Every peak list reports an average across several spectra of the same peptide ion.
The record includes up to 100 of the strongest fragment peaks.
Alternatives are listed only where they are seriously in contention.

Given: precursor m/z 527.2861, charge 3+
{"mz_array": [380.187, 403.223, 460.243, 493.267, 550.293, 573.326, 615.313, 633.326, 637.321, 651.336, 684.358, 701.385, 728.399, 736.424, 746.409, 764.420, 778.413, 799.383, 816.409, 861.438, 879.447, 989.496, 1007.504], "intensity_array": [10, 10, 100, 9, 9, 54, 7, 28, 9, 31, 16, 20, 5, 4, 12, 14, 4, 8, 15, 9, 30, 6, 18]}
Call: ELHLGTLDQLGLDR (confidence 99%)
Formula: C68H114N20O23 | Theoretical neutral mass: 1578.8366 Da | Matched intensity: 94% | Backbone bonds with an ion: 9 of 13 | Stretches of unproven order: E1-H3, L12-R14
Peak identities:
- y3, 403.223
- y4, 460.243
- y5, 573.326
- y6, 701.385
- y7, 816.409
- b3, 380.187
- b4, 493.267
- b5, 550.293
- b6, 651.336
- b7, 764.420
- b8, 879.447
- b9, 1007.504
- y6-NH3, 684.358
- y7-NH3, 799.383
- b6-H2O, 633.326
- b7-H2O, 746.409
- b8-H2O, 861.438
- b9-H2O, 989.496
- a7, 736.424

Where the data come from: Source species: Zea mays. MS/MS fragmentation: CID.